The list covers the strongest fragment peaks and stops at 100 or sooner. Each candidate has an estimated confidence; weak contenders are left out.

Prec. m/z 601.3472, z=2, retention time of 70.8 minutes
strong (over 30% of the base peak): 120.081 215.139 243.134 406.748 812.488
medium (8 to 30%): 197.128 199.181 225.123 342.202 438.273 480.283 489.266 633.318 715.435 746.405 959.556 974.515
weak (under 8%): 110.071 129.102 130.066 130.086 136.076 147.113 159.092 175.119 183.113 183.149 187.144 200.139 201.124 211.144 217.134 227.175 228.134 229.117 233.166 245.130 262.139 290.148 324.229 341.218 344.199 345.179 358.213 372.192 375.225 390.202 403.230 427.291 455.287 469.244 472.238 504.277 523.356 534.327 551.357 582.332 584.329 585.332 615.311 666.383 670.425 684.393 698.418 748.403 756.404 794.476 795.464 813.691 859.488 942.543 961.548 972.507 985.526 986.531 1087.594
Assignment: ELFPLLNIDK - 0.99
Modified residues: none; Monoisotopic mass: 1200.6754 Da; Mass error: +3.7 ppm; Explained intensity: 79%; Cleavages seen: 7 of 9; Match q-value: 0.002; Observed mass: 1200.680 Da; Residues whose order the peaks leave open: E1-L2
Peak assignments:
120.081 → imm. F
129.102 → y(1)-H2O
130.086 → y(1)-NH3
147.113 → y(1)
183.149 → int. PL-CO
199.181 → int. LL-CO
200.139 → int. LN-CO
201.124 → int. ID-CO
211.144 → int. PL
215.139 → a(2)
217.134 → int. FP-CO
225.123 → b(2)-H2O
227.175 → int. LL
228.134 → int. LN
229.117 → int. ID
243.134 → b(2)
245.130 → int. FP
262.139 → y(2)
324.229 → int. PLL
341.218 → int. LLN
358.213 → int. LFP
372.192 → b(3)-H2O
375.225 → y(3)
390.202 → b(3)
406.748 → y(7)++
438.273 → int. PLLN
469.244 → b(4)-H2O
472.238 → y(4)-NH3
480.283 → y(8)++
489.266 → y(4)
551.357 → int. PLLNI
582.332 → b(5)-H2O
666.383 → int. PLLNID
715.435 → y(6)
794.476 → y(7)-H2O
795.464 → y(7)-NH3
812.488 → y(7)
959.556 → y(8)

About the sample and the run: The sample was taken from Scophthalmus maximus. Recorded for this sample: material: liver lipid droplets; time: 48 hours post-injection; treatment: PBS injection (control). Proteolytic enzyme: trypsin. Instrument = Q Exactive HF; fragmentation = HCD.